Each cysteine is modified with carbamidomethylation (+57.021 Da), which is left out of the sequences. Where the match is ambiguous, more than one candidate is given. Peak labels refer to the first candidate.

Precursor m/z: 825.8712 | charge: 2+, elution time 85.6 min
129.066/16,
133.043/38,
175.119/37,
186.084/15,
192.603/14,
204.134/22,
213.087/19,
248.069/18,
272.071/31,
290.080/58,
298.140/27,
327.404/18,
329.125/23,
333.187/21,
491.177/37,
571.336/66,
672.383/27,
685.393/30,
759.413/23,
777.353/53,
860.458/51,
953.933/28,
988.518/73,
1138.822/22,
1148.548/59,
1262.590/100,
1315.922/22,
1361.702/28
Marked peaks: y1 175.119 | y4 571.336 | y5 672.383 | y6 759.413 | y7 860.458 | y9 988.518 | y10 1148.548 | y11 1262.590 | b2 290.080 | b2-H2O 272.071 | internal GA 129.066 | imm. C(cam) 133.043
Proposed peptide: ECVNCGATSTPLWR - 99%
Modifications: only the fixed ones
Elemental formula: C68H107N21O23S2
Monoisotopic mass: 1649.7290 Da
Error: -0.7 ppm
Intensity explained: 59%
Backbone bonds with an ion: 9 of 13
Organism: Homo sapiens
Residues whose order the peaks leave open: E1-C2, G6-A7, P11-W13

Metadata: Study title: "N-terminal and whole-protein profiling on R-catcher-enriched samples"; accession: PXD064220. The sample comes from Homo sapiens. Experimental condition: material: cell line lysate, R-catcher-enriched proteins; treatment: R-catcher pull-down (N-terminal arginylation binder); extract: whole-protein tryptic digest, high-pH RPLC fractionated; fraction: high-pH fraction 01. The protease here was trypsin. Spectra were acquired by HCD fragmentation; the instrument was Q Exactive.